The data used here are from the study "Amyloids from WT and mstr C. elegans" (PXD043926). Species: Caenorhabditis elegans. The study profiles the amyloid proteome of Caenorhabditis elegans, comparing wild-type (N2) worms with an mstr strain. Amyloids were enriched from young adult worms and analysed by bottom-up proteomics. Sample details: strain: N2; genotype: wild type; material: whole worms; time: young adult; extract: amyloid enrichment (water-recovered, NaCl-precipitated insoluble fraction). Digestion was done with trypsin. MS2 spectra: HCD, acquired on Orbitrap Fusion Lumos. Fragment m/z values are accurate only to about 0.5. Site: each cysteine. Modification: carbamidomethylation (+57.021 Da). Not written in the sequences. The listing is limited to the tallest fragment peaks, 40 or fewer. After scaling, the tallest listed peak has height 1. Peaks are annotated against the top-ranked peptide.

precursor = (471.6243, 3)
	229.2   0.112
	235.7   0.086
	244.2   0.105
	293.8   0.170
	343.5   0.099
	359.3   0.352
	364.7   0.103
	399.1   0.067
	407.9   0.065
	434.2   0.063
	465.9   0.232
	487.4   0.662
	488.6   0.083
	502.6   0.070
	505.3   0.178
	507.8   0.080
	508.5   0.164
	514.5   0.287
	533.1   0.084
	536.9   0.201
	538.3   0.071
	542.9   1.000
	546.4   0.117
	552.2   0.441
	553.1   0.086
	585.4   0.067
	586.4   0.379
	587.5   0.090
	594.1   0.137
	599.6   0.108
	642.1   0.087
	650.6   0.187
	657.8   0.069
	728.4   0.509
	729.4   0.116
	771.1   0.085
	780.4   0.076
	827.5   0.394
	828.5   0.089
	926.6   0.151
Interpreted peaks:
359.3 y3
487.4 y4
244.2 y4(2+)
586.4 y5
293.8 y5(2+)
343.5 y6(2+)
229.2 y6(3+)
407.9 y7(2+)
594.1 y10(2+)
650.6 y11(2+)
434.2 y11(3+)
235.7 b4(2+)
728.4 b6
364.7 b6(2+)
827.5 b7
926.6 b8
465.9 parent-H2O(3+)
488.6 y4 isotope
587.5 y5 isotope
729.4 b6 isotope
828.5 b7 isotope
Top candidate: IIRSEEVVKAIR
P(correct): 0.99
Chemical formula: C62H113N19O18
Monoisotopic mass: 1411.8511 Da
Precursor error: -0.0 ppm
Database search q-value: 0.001
Protein's organism: Caenorhabditis elegans
Measured neutral mass: 1411.851 Da